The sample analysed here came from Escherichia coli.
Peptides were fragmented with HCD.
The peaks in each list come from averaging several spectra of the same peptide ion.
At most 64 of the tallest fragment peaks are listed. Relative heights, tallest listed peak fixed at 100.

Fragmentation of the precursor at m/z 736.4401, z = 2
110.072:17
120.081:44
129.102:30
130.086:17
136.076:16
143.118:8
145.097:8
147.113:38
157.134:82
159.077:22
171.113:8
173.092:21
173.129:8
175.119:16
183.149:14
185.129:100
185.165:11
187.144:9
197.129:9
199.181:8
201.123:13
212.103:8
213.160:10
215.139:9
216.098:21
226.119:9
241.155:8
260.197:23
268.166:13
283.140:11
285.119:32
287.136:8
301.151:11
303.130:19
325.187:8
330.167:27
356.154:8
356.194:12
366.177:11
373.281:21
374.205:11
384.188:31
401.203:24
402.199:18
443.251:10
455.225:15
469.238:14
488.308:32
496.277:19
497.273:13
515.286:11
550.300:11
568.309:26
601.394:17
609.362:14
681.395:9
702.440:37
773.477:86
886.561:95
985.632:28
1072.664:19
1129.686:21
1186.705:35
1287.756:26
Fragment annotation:
* 147.11 = y1 +K
* 260.20 = y2 +L
* 373.28 = y3 +L
* 488.31 = y4 +D
* 601.39 = y5 +I
* 702.44 = y6 +T
* 773.48 = y7 +A
* 886.56 = y8 +I
* 985.63 = y9 +V
* 1072.66 = y10 +S
* 1129.69 = y11 +G
* 1186.71 = y12 +G
* 1287.76 = y13 +T
* 185.13 = b2 +LA
* 129.10 = y1-H2O
* 130.09 = y1-NH3
* 268.17 = b3-H2O
* 325.19 = b4-H2O
* 469.24 = b6-H2O
* 568.31 = b7-H2O
* 681.40 = b8-H2O
* 157.13 = a2
* 145.10 = internal AT-CO
* 159.08 = internal TG
* 173.09 = internal AT
* 185.17 = internal VI-CO
* 187.14 = internal TI-CO
* 197.13 = internal TI-H2O
* 213.16 = internal VI
* 215.14 = internal TI
* 216.10 = internal TGG
* 287.14 = internal ATGG
* 301.15 = internal GGSV
* 303.13 = internal TGGS
* 330.17 = internal TID
* 401.20 = internal ATID
* 443.25 = internal TIDL
Leading candidate: LATGGSVIATIDLLK
Match confidence: 0.99
Next best: -
Matched intensity: 72%; Protein: Uracil phosphoribosyltransferase (upp, P0A8F0); Position in protein: 133-147